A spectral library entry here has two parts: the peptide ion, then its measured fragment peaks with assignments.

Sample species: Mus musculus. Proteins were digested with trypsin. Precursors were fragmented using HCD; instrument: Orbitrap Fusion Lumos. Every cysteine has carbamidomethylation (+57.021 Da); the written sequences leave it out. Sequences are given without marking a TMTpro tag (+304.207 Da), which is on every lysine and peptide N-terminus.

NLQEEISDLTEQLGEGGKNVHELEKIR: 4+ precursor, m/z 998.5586
175.119	18 <y1>
178.255	15
178.265	21
230.171	23
259.092	12 <EE internal>
305.214	10 <intact tag>
316.150	7 <ISD internal>
330.703	11
395.226	29
399.187	10
419.258	37 <b1>
459.746	32
516.289	19
532.342	33 <b2>
559.805	8
660.401	52 <b3>
661.869	7
663.402	9 <y12+++>
715.377	8
720.507	8 <y3>
724.386	9
725.421	8 <y14+++>
789.444	37 <b4>
805.806	9 <y16+++>
848.817	9 <y17+++>
915.541	11
918.487	100 <b5>
920.195	9 <y19+++>
961.025	15
962.633	16 <y5>
984.883	8
987.550	8 <y21+++>
992.887	13
994.050	8 <parent-H2O++++>
994.303	20 <parent-NH3++++>
994.606	28 <y12++>
1008.568	8
1031.571	31 <b6>
1059.123	9 <y13++>
1074.642	9 <y6-NH3>
1079.597	7
1087.632	76 <y14++>
1091.678	11 <y6>
1118.603	11 <b7>
1144.172	29 <y15++>
1199.692	24 <y16-NH3++>
1208.205	16 <y16++>
1228.738	16 <y7>
1233.630	43 <b8>
1244.183	13
1263.718	7 <y17-H2O++>
1272.356	12
1272.700	31
1273.050	18
1273.221	18
1278.022	14
1278.361	65
1323.249	16 <y18++>
1346.720	11 <b9>
1411.266	7
1417.773	11
1419.275	18
1480.819	12 <y21++>
1837.972	8
Confidence: confident

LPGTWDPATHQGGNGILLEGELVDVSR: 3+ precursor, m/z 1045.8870
110.071	25 <imm(H)>
155.092	4
159.092	5 <imm(W)>
175.119	10 <y1>
178.261	39
211.119	4 <TH-CO internal>
230.170	4
239.114	4 <TH internal>
252.134	5 <PAT-H2O internal>
256.129	5 <PGT internal>
262.151	6 <y2>
266.124	5 <HQ internal>
270.145	4 <PAT internal>
305.214	14 <intact tag>
361.195	3
361.219	38 <y3>
379.208	4
390.304	33 <a1>
407.204	6 <PATH internal>
417.296	5
418.298	100 <b1>
424.230	6
476.247	8 <y4>
535.262	7 <PATHQ internal>
539.225	6
557.236	24 <PGTWD internal>
572.372	3 <b3>
655.413	3 <b4-H2O>
673.420	13 <b4>
688.395	8 <y6>
699.381	8
754.897	3 <b11++>
808.365	3
820.372	3
841.497	3 <b5-H2O>
859.500	7 <b5>
874.463	24 <y8>
897.448	5 <b15++>
905.462	3
933.450	3
938.481	3 <y18-NH3++>
939.993	3
946.991	7 <y18++>
953.988	3 <b16++>
973.526	4
974.526	50 <b6>
985.502	4 <y9-H2O>
1003.505	17 <y9>
1073.054	5 <y21-NH3++>
1081.562	7 <y21++>
1082.064	13 <y21++ isotope>
1091.483	3
1116.590	18 <y10>
1225.649	5 <b9-H2O>
1229.674	22 <y11>
1243.664	3 <b9>
1360.183	6
1399.772	7 <y13>
1513.834	4 <y14>
1570.841	6 <y15>
1627.866	18 <y16>
1737.920	4 <y17-H2O>
1738.902	6 <y17-NH3>
1755.922	6 <y17>
Confidence: confident

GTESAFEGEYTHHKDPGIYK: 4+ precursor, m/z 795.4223
110.071	2 <imm(H)>
120.081	1 <imm(F)>
136.076	1 <imm(Y)>
175.119	5
178.260	9
210.026	1
230.170	3
305.215	2 <intact tag>
388.288	1
451.321	2 <y1>
601.821	1
614.383	3 <y2>
685.396	1
714.943	1 <y7++>
750.402	2 <b5>
754.885	3
762.883	1
763.390	6
763.890	100
766.716	4 <b15+++>
780.887	1
783.469	2 <y8++>
786.384	1
786.883	16
861.908	1
881.542	9 <y5>
897.464	1 <b6>
923.490	2
996.566	1 <y6>
1007.522	2
1026.506	1 <b7>
1071.007	1
1135.528	1
1149.569	1 <b15++>
1212.570	2 <b9>
1352.652	2
1366.639	4
1368.645	2
1369.646	4
1371.655	4
1432.726	1
1476.692	1 <b11>
Confidence: confident